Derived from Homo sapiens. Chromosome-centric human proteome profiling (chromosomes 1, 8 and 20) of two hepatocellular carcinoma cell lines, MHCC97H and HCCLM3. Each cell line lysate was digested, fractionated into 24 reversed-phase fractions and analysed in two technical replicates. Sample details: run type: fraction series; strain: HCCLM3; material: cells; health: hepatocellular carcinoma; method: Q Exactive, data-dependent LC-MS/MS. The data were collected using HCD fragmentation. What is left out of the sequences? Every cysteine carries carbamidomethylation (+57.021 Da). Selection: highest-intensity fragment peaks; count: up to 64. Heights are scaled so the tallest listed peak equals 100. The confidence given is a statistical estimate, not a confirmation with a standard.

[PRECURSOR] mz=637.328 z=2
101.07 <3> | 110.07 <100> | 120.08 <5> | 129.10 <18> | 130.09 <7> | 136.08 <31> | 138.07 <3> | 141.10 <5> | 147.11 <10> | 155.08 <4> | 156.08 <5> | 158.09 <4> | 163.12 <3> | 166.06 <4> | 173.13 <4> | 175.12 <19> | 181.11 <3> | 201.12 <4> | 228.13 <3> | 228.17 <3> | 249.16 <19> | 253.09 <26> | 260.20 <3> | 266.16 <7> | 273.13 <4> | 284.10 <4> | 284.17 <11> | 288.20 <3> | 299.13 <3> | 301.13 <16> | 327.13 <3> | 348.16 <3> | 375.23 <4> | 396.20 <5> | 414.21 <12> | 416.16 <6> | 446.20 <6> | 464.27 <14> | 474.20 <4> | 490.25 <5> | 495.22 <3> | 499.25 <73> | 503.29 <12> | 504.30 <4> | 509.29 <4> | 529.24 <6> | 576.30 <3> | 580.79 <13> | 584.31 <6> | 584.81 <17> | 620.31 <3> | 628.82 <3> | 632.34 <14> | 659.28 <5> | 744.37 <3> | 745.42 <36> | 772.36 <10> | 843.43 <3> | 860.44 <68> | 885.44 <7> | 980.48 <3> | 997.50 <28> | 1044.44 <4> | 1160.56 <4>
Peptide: IYHDLEQSIR (99%)
Formula: C56H88N16O18; Explained intensity: 72%; Bond coverage: 9 of 9; Species: Homo sapiens; Neutral mass: 1272.641 Da; Order not shown by the fragments: none
Assignments:
101.07 <3> [Imm-Q] | 110.07 <100> [Imm-H] | 120.08 <5> [none] | 129.10 <18> [none] | 130.09 <7> [none] | 136.08 <31> [Imm-Y] | 138.07 <3> [none] | 141.10 <5> [none] | 147.11 <10> [none] | 155.08 <4> [none] | 156.08 <5> [none] | 158.09 <4> [y1-NH3] | 163.12 <3> [none] | 166.06 <4> [none] | 173.13 <4> [int(SI-CO)] | 175.12 <19> [y1] | 181.11 <3> [none] | 201.12 <4> [int(SI)] | 228.13 <3> [none] | 228.17 <3> [none] | 249.16 <19> [a2] | 253.09 <26> [int(HD)] | 260.20 <3> [none] | 266.16 <7> [none] | 273.13 <4> [int(YH-CO)] | 284.10 <4> [none] | 284.17 <11> [none] | 288.20 <3> [y2] | 299.13 <3> [none] | 301.13 <16> [int(YH)] | 327.13 <3> [none] | 348.16 <3> [none] | 375.23 <4> [y3] | 396.20 <5> [b3-H2O] | 414.21 <12> [b3] | 416.16 <6> [int(YHD)] | 446.20 <6> [none] | 464.27 <14> [none] | 474.20 <4> [none] | 490.25 <5> [y8-H2O^2] | 495.22 <3> [int(HDLE)] | 499.25 <73> [y8^2] | 503.29 <12> [y4] | 504.30 <4> [none] | 509.29 <4> [none] | 529.24 <6> [b4] | 576.30 <3> [none] | 580.79 <13> [y9^2] | 584.31 <6> [none] | 584.81 <17> [none] | 620.31 <3> [none] | 628.82 <3> [parent-NH3^2] | 632.34 <14> [y5] | 659.28 <5> [none] | 744.37 <3> [none] | 745.42 <36> [y6] | 772.36 <10> [none] | 843.43 <3> [none] | 860.44 <68> [y7] | 885.44 <7> [none] | 980.48 <3> [y8-NH3] | 997.50 <28> [y8] | 1044.44 <4> [none] | 1160.56 <4> [y9]